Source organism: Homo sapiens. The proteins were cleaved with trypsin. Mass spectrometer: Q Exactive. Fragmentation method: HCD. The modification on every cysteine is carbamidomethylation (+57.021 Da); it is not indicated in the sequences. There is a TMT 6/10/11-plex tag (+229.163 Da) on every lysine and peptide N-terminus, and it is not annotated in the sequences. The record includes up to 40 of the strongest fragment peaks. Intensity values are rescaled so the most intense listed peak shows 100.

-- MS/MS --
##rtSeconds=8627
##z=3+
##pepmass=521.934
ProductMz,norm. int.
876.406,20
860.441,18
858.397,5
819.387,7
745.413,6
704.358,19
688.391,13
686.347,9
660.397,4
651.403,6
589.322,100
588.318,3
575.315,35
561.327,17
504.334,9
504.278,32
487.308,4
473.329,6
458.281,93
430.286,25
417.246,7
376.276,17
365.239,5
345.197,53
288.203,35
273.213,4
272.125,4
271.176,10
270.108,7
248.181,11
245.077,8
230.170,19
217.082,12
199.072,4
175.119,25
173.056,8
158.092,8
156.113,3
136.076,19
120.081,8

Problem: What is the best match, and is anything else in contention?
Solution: DLMVGDEASELR
Assignment confidence: confident
Close rivals: none close

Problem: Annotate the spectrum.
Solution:
m/z 175.119: y1
m/z 288.203: y2
m/z 417.246: y3
m/z 504.278: y4
m/z 575.315: y5
m/z 704.358: y6
m/z 819.387: y7
m/z 876.406: y8
m/z 345.197: b1
m/z 458.281: b2
m/z 589.322: b3
m/z 688.391: b4
m/z 745.413: b5
m/z 860.441: b6
m/z 158.092: y1-NH3
m/z 271.176: y2-NH3
m/z 686.347: y6-H2O
m/z 858.397: y8-H2O
m/z 430.286: a2
m/z 561.327: a3
m/z 660.397: a4
m/z 173.056: internal GD
m/z 199.072: internal SE-H2O
m/z 217.082: internal SE
m/z 245.077: internal DE
m/z 272.125: internal VGD
m/z 230.170: whole tag

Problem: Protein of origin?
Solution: Actin-related protein 2 (ACTR2, P61160), residues 54 to 65.

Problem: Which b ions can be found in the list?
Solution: b1, b2, b3, b4, b5 and b6.

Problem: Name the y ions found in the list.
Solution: y1, y2, y3, y4, y5, y6, y7 and y8.